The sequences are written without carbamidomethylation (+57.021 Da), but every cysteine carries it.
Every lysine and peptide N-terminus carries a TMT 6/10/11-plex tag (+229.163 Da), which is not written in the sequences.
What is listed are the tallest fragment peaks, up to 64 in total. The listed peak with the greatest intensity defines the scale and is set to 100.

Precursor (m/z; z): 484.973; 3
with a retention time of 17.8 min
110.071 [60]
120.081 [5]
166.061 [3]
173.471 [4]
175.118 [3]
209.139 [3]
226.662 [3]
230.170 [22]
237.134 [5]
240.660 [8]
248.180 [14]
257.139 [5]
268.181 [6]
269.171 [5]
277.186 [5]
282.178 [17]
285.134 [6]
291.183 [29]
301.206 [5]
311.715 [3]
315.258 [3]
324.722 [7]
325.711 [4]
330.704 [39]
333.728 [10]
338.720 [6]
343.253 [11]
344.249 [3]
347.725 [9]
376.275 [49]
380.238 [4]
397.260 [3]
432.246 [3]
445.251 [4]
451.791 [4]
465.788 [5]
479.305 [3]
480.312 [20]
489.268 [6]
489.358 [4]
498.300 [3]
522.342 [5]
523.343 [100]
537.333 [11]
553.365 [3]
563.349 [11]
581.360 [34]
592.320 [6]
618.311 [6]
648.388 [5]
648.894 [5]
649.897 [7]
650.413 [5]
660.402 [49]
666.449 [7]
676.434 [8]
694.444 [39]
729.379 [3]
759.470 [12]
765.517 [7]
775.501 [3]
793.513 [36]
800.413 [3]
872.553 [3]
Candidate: LHTLVHFK (prob. 99%)
Chemical formula: C64[13C]8H115N15[15N]2O14 | Share of listed intensity explained: 80% | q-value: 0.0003 | Protein: Fatty acid synthase subunit beta (CTHT_0037750, G0S867) | Location: 1495-1502 | Protein's organism: Chaetomium thermophilum | Observed mass: 1451.897 Da | Residues the ladder does not order: none
Assignments:
110.071 H immonium
120.081 F immonium
209.139 internal VH-CO
230.170 intact tag
237.134 internal VH
240.660 b2++
257.139 internal HF-CO
282.178 b3-H2O++
285.134 internal HF
291.183 b3++
315.258 a1
330.704 y3++
338.720 b4-H2O++
343.253 b1
347.725 b4++
376.275 y1
380.238 y4++
397.260 b5++
465.788 b6++
480.312 b2
523.343 y2
553.365 a3
563.349 b3-H2O
581.360 b3
660.402 y3
666.449 a4
676.434 b4-H2O
694.444 b4
759.470 y4
765.517 a5
775.501 b5-H2O
793.513 b5
872.553 y5

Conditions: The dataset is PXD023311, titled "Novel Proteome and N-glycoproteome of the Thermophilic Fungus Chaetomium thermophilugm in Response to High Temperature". The analysed material came from Thermochaetoides thermophila. The sample: strain: CGMCC 3.17990; material: mycelium; medium: CCM medium; time: 3 days growth; temperature: 30, 50 and 55 °C mixed in one TMT set; fraction: 18. Peptides were produced with trypsin as the protease. MS/MS on Q Exactive Plus, fragmentation by HCD.